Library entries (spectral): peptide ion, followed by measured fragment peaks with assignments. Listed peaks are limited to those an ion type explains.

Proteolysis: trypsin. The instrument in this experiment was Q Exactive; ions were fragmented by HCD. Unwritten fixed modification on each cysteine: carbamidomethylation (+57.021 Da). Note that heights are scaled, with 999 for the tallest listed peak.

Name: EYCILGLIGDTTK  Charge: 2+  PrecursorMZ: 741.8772
[129.102, 205] = y1-H2O|[130.086, 103] = y1-NH3|[133.043, 775] = immonium C(cam)|[136.076, 378] = immonium Y|[147.113, 201] = y1|
[171.113, 55] = internal-LG|[199.181, 178] = internal-IL-CO|[227.175, 132] = internal-IL|[230.149, 57] = y2-H2O|[246.127, 445] = internal-CI-CO|
[248.161, 207] = y2|[265.118, 547] = a2|[274.122, 205] = internal-CI|[275.102, 212] = b2-H2O|[284.197, 172] = internal-ILG|
[286.140, 79] = internal-IGD|[293.112, 129] = b2|[324.101, 74] = internal-YC|[349.207, 282] = y3|[397.280, 63] = internal-ILGL|
[435.133, 999] = b3-H2O|[453.144, 413] = b3|[464.235, 136] = y4|[503.245, 65] = y5-H2O|[521.258, 620] = y5|
[548.214, 102] = b4-H2O|[616.331, 50] = y6-H2O|[634.343, 480] = y6|[661.307, 45] = b5-H2O|[718.317, 51] = b6-H2O|
[747.423, 134] = y7|[804.445, 867] = y8|[899.524, 45] = y9-H2O|[917.530, 780] = y9|[1030.611, 225] = y10|
[1190.651, 110] = y11
Conf.: 99%

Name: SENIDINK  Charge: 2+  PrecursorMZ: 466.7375
[129.103, 999] = y1-H2O|[130.087, 398] = y1-NH3|[147.113, 492] = y1|[189.087, 560] = a2|[217.083, 264] = b2|
[243.147, 93] = y2-H2O|[244.130, 96] = y2-NH3|[261.156, 331] = y2|[331.125, 73] = b3|[343.162, 221] = internal-NID|
[374.242, 165] = y3|[489.270, 263] = y4|[716.394, 222] = y6
Conf.: 99%

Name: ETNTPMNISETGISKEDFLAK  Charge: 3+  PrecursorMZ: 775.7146
[120.081, 329] = immonium F|[129.103, 707] = y1-H2O|[130.086, 437] = y1-NH3|[147.113, 513] = y1|[200.140, 357] = y2-H2O|
[203.103, 255] = a2|[213.088, 475] = b2-H2O|[218.151, 586] = y2|[231.097, 240] = b2|[327.130, 437] = b3-H2O|
[331.232, 190] = y3|[343.144, 999] = internal-PMN|[345.142, 233] = b3|[428.178, 478] = b4-H2O|[456.231, 343] = internal-PMNI|
[478.306, 389] = y4|[593.328, 165] = y5|[604.834, 187] = y11 2+|[722.376, 200] = y6|[850.464, 188] = y7|
[937.497, 664] = y8|[940.482, 759] = y17 2+|[1107.603, 394] = y10|[1208.638, 418] = y11|[1424.731, 302] = y13|
[1425.742, 415] = y13 isotope
Conf.: 99%

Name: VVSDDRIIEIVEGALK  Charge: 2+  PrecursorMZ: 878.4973
[129.103, 999] = y1-H2O|[130.087, 457] = y1-NH3|[147.113, 844] = y1|[171.150, 392] = a2|[199.146, 151] = b2|
[242.151, 131] = internal-GAL|[242.187, 229] = y2-H2O|[258.111, 124] = internal-EGA|[260.198, 835] = y2|[286.141, 247] = internal-VEG|
[331.234, 190] = y3|[371.193, 125] = internal-EGAL|[388.256, 624] = y4|[517.300, 348] = y5|[570.819, 124] = b10 2+|
[616.368, 175] = y6|[1027.552, 586] = b9|[1140.631, 456] = b10|[1239.705, 279] = b11|[1368.743, 180] = b12|
[1369.748, 227] = b12 isotope|[1496.796, 308] = b14|[1609.885, 158] = b15
Conf.: 99%